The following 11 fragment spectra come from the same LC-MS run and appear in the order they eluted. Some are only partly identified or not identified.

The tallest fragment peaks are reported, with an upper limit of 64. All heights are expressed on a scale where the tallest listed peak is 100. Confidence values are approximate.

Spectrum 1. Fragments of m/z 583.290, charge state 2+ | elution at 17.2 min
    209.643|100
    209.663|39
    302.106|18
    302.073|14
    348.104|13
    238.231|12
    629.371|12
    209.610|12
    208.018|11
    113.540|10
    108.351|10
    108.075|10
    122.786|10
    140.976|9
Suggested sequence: SVNSIKSTSNE
Match probability: 0.25
Other candidates: SVNSLKSTSNE - 0.25
The I/L forms fit the peaks equally well.
What each peak is (best match): b6 = 629.371

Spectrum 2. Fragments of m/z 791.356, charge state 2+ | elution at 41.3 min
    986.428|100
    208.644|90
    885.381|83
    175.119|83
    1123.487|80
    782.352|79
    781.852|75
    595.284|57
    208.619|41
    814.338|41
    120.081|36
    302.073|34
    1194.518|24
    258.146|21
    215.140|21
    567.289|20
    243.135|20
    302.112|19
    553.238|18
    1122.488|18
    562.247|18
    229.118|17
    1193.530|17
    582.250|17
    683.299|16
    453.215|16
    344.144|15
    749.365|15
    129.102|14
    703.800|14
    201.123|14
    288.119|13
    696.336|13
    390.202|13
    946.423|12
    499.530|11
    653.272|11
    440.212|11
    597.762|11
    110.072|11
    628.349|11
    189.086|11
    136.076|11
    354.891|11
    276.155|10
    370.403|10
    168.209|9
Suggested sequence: not identified

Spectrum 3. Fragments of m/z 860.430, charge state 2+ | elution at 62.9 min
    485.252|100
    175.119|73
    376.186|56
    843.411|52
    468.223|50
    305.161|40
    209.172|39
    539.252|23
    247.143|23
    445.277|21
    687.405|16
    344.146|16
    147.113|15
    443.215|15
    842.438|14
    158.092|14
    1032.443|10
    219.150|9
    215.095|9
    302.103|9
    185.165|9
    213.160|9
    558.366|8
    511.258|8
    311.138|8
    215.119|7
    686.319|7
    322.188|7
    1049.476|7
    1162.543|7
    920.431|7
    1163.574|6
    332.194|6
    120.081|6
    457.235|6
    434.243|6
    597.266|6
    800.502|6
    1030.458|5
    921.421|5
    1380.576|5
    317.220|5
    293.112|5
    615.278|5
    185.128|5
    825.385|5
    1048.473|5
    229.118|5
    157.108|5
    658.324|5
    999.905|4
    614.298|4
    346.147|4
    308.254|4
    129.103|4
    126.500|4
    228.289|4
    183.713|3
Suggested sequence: no confident match

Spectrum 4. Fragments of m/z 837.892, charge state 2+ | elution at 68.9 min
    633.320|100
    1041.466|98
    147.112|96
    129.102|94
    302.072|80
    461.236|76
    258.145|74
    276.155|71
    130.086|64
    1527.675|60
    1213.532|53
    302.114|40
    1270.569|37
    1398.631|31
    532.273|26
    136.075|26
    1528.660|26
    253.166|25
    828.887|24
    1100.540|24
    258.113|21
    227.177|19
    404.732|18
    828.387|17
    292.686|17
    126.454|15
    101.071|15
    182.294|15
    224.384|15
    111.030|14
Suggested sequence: no confident match

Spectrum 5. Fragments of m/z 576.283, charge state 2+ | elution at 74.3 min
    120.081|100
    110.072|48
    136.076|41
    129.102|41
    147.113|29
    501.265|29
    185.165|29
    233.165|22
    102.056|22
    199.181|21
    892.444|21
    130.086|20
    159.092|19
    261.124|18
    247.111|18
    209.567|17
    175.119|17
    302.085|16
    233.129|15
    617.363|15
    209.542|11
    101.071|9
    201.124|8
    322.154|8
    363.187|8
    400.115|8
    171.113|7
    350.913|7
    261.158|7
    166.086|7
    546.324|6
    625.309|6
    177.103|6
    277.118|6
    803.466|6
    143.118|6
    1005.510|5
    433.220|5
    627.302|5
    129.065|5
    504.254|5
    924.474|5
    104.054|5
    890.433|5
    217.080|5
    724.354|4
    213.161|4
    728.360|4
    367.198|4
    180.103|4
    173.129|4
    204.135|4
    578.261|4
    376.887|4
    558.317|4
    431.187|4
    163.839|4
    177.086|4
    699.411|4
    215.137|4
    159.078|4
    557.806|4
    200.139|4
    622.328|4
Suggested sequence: unassigned

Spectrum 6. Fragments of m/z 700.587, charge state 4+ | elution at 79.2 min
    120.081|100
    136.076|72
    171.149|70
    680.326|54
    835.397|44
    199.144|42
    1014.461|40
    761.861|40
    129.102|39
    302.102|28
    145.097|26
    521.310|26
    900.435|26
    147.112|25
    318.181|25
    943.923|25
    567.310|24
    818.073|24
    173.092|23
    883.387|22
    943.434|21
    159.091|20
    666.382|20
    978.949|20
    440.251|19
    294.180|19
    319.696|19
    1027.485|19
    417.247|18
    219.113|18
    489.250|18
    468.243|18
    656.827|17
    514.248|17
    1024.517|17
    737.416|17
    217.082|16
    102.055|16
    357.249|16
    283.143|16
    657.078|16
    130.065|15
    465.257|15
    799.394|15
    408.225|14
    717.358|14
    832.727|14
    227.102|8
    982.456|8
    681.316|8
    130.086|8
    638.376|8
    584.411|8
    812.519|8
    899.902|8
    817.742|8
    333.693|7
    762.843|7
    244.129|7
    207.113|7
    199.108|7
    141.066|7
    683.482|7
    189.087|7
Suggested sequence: unknown

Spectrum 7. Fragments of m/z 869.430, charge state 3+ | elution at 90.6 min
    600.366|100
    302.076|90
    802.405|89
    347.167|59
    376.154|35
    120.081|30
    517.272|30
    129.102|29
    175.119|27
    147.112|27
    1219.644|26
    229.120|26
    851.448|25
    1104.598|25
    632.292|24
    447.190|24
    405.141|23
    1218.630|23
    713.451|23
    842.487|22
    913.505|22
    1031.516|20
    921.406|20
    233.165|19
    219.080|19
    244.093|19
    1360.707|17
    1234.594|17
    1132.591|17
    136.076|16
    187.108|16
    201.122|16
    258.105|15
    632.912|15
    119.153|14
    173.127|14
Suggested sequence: no confident match

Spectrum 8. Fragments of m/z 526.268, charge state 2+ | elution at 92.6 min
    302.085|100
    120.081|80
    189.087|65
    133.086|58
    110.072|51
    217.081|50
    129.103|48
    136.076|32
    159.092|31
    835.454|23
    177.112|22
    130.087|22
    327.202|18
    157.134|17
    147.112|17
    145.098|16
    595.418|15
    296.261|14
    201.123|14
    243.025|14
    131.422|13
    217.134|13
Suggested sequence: unassigned

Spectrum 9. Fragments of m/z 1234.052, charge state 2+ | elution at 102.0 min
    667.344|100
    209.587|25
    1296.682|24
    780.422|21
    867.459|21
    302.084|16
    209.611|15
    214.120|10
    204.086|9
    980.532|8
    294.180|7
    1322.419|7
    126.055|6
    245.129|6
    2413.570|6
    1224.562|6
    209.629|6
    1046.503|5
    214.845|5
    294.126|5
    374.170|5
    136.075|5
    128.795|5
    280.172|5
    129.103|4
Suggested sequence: VNYSDGC[Carbamidomethyl]DC[Carbamidomethyl]VSTQLSLPFEFK with an M+1 precursor
Match probability: 0.90
Formula: C107H160N26O37S2 | Monoisotopic mass: 2465.0879 Da | Intensity explained: 61%
What each peak is: y1-H2O = 129.103 | immonium Y = 136.075 | b2 = 214.120 | int. PF = 245.129 | y2 = 294.180 | int. PFE = 374.170 | y5 = 667.344 | y6 = 780.422 | y7 = 867.459 | y11 = 1296.682

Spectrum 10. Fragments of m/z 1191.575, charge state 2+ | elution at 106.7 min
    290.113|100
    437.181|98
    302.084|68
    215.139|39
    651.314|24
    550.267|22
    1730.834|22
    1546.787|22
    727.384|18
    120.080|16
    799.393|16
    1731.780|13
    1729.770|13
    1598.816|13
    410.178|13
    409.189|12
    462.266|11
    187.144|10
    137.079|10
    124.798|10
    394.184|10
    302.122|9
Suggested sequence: no reliable match

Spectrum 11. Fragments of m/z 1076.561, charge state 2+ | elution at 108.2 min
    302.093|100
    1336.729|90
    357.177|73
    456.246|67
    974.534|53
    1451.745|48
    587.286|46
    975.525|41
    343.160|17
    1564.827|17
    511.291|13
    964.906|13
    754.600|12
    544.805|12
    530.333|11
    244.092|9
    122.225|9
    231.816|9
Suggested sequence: unassigned

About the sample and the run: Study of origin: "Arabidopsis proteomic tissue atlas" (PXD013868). Taxon: Arabidopsis thaliana. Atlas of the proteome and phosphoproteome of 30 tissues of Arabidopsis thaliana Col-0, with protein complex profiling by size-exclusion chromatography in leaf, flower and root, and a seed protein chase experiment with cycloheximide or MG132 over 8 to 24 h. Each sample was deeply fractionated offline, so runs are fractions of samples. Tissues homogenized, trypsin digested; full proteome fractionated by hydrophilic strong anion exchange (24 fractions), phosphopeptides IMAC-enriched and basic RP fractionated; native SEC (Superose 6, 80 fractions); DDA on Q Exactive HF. Sample details: strain: Columbia-0; genotype: wild type. The protease here was trypsin. Setup: Q Exactive HF, HCD.